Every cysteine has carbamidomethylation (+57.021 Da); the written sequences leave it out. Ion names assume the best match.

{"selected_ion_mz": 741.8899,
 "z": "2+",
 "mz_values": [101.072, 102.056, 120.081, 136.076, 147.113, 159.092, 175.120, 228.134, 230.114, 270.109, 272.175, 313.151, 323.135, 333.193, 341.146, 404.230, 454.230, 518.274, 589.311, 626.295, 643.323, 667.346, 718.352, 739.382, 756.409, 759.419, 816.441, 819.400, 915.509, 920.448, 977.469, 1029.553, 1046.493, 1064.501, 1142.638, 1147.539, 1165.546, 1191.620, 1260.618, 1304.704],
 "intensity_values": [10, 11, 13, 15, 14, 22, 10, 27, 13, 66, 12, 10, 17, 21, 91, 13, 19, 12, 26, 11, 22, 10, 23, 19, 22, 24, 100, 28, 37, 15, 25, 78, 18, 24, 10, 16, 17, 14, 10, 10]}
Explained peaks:
  175.120 y1 +R
  759.419 y7
  816.441 y8 +G
  915.509 y9 +V
  1029.553 y10 +N
  1142.638 y11 +L
  270.109 b3 +(fo)-SGP
  341.146 b4 +A
  454.230 b5 +L
  667.346 b7 +NV
  323.135 b4-H2O
  313.151 a4
  228.134 internal-LN
Putative peptide: (fo)-SGPALNVGPIATAMR
Match confidence: 0.75
Alternative assignments: S(fo)GPALNVGPIATAMR (prob. 0.15)
Protein: Kinesin-like protein (Tb10.61.1750, Q388B7); Residues: 394-408

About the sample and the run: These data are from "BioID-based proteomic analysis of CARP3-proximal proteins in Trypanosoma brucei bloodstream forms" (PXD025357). Material from Trypanosoma brucei was analysed. Recorded for this sample: material: cells; time: bloodstream form. Cleavage enzyme: trypsin. Measurements were performed with Q Exactive as the instrument. Fragment m/z values are singly charged equivalents where a charge could be assigned, and as recorded otherwise.